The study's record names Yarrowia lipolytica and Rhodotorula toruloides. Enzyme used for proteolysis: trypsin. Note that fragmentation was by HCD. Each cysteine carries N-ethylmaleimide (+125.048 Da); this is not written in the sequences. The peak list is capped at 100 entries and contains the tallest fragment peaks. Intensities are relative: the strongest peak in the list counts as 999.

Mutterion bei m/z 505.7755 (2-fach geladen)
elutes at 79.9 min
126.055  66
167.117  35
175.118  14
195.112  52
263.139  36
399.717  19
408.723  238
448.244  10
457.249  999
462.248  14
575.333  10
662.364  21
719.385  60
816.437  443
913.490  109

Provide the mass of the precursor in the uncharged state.
Applying (m/z − 1.00728) × 2 yields 1009.536 Da.

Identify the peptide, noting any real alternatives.
#1 PPPGSLMGVR, 0.99

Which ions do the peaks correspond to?
167.117: a2
175.118: y1
195.112: b2
399.717: y8-H2O(2+)
408.723: y8(2+)
448.244: y9-H2O(2+)
457.249: y9(2+)
462.248: y4
575.333: y5
662.364: y6
719.385: y7
816.437: y8
913.490: y9

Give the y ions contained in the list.
y1, y4, y5, y6, y7, y8 and y9.